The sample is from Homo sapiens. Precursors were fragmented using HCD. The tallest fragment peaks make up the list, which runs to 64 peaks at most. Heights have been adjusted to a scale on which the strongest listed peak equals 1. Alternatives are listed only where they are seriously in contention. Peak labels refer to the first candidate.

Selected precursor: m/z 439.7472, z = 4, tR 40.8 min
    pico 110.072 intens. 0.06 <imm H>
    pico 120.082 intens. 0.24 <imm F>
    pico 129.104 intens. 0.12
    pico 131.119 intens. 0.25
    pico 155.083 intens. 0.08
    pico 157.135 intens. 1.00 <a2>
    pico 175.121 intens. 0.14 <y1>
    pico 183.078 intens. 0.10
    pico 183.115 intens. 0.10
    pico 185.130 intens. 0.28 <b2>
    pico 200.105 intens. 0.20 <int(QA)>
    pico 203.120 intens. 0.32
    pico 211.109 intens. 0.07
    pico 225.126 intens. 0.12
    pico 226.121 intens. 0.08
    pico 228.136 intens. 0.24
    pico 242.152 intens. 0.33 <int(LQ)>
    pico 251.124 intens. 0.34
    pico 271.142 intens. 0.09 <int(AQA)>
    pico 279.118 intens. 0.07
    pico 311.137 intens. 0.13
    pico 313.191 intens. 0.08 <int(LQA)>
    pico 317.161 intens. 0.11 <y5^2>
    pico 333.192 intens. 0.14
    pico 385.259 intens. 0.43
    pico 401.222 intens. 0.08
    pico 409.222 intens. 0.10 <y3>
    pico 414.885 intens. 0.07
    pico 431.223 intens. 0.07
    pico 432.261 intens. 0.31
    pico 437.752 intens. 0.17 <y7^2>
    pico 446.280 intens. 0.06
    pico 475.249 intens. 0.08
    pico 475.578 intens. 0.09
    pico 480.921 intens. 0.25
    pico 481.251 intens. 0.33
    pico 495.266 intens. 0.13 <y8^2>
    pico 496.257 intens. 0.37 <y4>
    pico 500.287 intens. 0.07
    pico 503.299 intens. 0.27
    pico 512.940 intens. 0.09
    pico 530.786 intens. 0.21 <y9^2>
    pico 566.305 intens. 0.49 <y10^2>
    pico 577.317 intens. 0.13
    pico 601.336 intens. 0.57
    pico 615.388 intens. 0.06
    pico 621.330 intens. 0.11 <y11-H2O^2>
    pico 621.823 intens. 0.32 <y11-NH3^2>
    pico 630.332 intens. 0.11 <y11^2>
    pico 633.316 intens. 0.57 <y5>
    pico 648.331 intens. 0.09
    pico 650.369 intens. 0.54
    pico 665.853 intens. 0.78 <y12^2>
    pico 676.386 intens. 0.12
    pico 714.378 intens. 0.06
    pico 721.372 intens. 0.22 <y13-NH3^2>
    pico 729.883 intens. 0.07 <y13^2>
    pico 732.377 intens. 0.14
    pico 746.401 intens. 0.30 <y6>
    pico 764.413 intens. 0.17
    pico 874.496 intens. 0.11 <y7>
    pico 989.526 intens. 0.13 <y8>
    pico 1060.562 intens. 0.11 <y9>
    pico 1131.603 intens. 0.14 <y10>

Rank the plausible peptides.
AILQAQAADKIHSSFR
Chance of being right: 0.99

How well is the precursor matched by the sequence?
That is an error of +9.6 ppm, since the calculated m/z is 439.7430.

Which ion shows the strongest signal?
The ion a2 accounts for m/z 157.135: the first 2 residues (AI), charge 1+, minus CO.